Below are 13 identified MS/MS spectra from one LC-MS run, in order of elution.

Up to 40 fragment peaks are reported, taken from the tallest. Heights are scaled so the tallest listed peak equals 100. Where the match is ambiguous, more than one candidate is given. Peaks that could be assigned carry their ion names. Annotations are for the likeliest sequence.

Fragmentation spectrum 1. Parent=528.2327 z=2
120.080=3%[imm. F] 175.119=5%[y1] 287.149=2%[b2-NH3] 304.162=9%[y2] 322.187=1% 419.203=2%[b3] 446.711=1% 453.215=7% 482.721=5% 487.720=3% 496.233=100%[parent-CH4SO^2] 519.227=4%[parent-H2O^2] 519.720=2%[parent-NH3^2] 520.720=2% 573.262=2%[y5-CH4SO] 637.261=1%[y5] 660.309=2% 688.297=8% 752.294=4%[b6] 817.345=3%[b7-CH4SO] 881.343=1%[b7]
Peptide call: FRDGM[Oxidation]EER
Confidence: 0.90
Share of listed intensity explained: 83%

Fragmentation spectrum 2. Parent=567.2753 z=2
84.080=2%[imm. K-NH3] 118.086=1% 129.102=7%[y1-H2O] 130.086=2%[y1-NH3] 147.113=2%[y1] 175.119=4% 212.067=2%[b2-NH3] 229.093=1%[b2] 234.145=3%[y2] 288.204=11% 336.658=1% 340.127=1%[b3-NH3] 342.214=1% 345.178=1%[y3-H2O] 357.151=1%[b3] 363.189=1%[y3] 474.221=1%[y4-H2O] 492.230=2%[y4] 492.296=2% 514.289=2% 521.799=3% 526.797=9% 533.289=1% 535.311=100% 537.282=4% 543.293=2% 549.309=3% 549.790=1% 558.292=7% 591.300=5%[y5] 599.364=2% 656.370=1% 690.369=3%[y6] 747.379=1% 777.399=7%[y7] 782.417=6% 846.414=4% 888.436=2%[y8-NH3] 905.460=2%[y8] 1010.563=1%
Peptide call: NNQSVVEESK
Confidence: 0.99
Share of listed intensity explained: 22%

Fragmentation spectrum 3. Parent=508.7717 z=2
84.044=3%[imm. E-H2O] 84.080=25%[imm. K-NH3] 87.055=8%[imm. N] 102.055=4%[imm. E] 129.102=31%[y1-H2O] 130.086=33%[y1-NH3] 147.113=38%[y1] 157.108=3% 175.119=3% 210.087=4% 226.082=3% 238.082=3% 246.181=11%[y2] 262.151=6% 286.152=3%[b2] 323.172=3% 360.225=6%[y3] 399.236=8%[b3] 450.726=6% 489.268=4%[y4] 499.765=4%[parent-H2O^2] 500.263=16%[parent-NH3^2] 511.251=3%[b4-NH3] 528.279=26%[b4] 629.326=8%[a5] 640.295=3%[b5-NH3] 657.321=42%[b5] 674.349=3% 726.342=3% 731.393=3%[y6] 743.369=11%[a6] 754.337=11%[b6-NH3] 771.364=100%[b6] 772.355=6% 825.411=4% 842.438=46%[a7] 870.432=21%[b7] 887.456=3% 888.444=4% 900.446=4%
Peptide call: RELEENVK
Confidence: 0.99
Share of listed intensity explained: 89%

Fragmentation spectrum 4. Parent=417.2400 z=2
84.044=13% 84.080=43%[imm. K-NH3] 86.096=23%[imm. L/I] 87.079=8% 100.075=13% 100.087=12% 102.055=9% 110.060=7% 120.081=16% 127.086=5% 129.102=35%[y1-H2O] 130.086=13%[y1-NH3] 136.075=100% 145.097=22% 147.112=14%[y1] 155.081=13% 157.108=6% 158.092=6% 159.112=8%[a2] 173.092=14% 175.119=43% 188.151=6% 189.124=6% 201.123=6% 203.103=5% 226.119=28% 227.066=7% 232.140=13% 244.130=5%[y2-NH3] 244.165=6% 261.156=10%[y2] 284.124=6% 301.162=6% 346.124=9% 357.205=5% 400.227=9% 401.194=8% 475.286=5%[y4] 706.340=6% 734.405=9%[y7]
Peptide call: VSATTLNK
Confidence: 0.99
Share of listed intensity explained: 29%

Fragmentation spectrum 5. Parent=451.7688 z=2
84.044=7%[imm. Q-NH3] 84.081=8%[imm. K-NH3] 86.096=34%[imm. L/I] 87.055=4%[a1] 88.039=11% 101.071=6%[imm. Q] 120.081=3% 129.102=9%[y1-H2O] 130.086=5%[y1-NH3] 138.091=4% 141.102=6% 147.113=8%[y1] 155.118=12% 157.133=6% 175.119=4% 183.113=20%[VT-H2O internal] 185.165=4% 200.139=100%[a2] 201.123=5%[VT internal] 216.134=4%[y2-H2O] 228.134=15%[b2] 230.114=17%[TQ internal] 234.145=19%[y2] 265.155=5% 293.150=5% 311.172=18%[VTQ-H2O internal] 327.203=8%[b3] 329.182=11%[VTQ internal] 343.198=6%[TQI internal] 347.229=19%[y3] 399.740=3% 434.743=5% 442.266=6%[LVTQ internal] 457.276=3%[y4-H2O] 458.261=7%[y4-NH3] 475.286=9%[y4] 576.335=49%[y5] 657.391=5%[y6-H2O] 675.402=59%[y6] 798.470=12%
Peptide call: NLVTQISK
Confidence: 0.99
Share of listed intensity explained: 85%

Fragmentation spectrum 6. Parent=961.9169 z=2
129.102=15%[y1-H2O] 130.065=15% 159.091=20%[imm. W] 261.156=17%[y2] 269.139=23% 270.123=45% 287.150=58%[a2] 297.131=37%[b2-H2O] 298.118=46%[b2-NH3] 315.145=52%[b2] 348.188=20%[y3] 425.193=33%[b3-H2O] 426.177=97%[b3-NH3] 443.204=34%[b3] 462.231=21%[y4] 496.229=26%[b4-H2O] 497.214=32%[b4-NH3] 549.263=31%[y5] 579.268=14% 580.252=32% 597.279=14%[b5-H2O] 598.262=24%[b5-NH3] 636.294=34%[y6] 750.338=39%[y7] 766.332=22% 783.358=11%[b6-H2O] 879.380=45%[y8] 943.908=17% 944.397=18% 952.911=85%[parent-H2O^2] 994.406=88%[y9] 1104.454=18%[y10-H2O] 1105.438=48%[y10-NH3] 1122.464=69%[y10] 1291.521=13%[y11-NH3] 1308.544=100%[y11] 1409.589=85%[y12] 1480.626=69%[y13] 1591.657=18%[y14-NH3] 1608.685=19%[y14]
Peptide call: QWQATWQDENSSNSNK
Confidence: 0.99
Share of listed intensity explained: 88%

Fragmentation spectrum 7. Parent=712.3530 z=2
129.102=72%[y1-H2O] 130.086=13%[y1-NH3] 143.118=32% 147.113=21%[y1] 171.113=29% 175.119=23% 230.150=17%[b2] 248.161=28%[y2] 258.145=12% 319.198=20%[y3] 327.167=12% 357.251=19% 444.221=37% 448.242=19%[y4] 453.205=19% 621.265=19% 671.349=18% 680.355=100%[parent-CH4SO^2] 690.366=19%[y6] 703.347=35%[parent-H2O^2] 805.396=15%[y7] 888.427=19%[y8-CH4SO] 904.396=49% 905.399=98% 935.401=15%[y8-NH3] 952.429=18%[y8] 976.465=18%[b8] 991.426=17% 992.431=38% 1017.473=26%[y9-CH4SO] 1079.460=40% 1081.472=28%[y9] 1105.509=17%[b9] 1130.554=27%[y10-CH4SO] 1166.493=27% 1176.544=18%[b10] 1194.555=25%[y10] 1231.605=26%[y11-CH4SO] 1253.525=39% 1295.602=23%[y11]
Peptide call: KTIEM[Oxidation]DLEEATK
Confidence: 0.99
Share of listed intensity explained: 54%

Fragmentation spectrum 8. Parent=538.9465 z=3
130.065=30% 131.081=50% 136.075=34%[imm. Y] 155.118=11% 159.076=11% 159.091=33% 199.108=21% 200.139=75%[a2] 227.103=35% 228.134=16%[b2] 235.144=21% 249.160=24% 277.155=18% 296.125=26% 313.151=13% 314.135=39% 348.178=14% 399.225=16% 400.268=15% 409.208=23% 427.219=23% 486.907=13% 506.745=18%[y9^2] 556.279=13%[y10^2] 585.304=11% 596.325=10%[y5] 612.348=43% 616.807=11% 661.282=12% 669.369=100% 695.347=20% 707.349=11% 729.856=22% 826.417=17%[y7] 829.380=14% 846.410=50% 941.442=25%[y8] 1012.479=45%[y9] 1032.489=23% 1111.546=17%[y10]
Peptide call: NILYVADTENHAVR
Confidence: 0.90
Share of listed intensity explained: 26%

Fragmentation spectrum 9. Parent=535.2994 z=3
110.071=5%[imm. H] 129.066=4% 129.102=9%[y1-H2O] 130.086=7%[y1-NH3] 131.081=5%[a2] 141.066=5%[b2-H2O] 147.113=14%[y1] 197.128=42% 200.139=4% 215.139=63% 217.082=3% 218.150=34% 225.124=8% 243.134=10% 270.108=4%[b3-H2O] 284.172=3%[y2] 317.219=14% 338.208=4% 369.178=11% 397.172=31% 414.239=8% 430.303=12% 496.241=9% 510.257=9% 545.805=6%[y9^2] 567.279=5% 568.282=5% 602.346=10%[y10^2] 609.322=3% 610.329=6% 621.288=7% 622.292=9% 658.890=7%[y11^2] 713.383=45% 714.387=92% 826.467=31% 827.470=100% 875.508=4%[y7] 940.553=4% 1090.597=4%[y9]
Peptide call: ASEIINTHIDILHK
Confidence: 0.90
Share of listed intensity explained: 13%

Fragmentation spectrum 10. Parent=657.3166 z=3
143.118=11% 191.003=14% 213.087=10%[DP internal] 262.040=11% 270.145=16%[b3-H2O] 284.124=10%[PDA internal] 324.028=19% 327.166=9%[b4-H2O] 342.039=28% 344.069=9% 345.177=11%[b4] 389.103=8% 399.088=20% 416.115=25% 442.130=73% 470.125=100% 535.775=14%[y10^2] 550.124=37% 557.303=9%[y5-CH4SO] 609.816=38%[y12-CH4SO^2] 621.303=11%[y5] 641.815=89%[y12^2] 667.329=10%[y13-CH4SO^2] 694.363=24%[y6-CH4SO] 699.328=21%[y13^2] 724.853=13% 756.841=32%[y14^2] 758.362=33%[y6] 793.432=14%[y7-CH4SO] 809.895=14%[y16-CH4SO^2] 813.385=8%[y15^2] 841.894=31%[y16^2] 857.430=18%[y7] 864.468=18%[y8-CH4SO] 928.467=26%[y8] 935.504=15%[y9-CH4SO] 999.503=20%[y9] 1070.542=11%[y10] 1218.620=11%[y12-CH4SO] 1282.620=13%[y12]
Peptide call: SSLGLDDPDAAAVHM[Oxidation]EIGR
Confidence: 0.99
Share of listed intensity explained: 60%

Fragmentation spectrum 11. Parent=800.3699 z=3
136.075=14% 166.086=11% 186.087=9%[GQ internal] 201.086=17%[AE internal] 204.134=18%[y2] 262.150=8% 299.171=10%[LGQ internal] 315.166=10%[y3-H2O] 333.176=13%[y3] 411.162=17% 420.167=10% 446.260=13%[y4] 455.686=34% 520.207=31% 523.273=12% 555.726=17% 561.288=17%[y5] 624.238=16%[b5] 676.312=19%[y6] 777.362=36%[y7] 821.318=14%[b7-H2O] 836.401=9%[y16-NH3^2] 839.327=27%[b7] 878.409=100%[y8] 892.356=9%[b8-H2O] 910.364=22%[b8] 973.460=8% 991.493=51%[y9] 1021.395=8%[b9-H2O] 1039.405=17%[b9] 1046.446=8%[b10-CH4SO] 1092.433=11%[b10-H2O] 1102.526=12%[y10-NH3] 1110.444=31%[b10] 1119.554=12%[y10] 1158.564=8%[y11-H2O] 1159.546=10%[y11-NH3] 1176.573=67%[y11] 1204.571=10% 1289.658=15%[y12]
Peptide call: VM[Oxidation]TM[Oxidation]ESQAEALGQLTTDDLEGK
Confidence: 0.98
Share of listed intensity explained: 78%

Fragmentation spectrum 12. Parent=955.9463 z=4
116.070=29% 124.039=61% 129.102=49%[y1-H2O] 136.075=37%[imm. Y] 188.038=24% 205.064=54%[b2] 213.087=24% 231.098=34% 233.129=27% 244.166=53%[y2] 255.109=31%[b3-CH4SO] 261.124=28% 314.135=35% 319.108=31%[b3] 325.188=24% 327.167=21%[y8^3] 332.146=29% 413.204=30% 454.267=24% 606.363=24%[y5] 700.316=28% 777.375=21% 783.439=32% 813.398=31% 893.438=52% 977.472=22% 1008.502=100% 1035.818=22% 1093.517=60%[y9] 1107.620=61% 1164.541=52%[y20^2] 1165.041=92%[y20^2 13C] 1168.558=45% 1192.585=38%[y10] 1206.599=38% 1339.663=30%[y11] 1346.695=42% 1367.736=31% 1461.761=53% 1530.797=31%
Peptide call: GM[Oxidation]NPTSLLEDYKQPNYGLDEEAFVNEEDKSFPK
Confidence: 0.90
Share of listed intensity explained: 37%

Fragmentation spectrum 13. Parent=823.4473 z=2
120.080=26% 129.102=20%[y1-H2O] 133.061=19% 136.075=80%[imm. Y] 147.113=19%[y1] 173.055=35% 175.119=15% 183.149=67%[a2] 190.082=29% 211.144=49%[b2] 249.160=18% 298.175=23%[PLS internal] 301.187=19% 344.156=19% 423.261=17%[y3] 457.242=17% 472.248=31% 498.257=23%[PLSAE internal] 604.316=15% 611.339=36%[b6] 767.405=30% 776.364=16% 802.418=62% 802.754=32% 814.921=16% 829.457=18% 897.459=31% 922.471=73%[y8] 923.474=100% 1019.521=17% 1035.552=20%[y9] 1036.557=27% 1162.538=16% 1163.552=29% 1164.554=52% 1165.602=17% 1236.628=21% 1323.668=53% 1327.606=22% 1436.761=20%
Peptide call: IPLSAELPGDMVYIK
Confidence: 0.90
Share of listed intensity explained: 34%

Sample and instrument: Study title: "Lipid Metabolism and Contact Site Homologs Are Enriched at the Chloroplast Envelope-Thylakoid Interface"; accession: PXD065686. Organism of origin: Lathyrus oleraceus. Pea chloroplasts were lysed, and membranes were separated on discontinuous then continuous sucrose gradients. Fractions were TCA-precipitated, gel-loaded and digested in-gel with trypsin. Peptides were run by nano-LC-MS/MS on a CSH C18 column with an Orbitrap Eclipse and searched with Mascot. Recorded for this sample: material: chloroplast membrane fraction; extract: sucrose gradient membrane fraction, in-gel tryptic digest. Protease used: trypsin. Instrument used: Orbitrap Eclipse.